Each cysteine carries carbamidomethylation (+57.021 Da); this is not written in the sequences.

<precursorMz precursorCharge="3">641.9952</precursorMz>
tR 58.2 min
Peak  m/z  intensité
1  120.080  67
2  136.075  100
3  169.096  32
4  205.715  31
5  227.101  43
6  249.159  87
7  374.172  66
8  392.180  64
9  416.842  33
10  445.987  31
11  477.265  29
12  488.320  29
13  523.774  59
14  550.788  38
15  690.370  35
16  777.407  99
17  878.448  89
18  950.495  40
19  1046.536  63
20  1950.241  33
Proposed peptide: YIDLPEFPATSSDSLLR
Reliability: strong
Modifications: none; Precursor error: +0.6 ppm; Share of listed intensity explained: 78%; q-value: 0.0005; Source protein: AP-3 complex subunit beta (apb-3, O45718); Location: 591-607; Organism: Caenorhabditis elegans; Precursor neutral mass: 1922.964 Da; Residues whose order the peaks leave open: Y1-D3, L4-F7, P8-A9, S12-D13, S14-R17
Peak identities:
Y immonium: 136.075
y7: 777.407
y8: 878.448
a2: 249.159
F immonium: 120.080
b3-H2O: 374.172
b3: 392.180
b9: 1046.536
y10(2+): 523.774
int. PE: 227.101
y6: 690.370
int. PA: 169.096
y4: 488.320

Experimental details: The biological source of the sample is Caenorhabditis elegans. Experimental condition: material: embryos; treatment: heat stress (26 °C); extract: GFP-Trap immunoprecipitation. Proteins were proteolysed with trypsin. Instrument: Orbitrap Exploris 480 (fragmentation by HCD).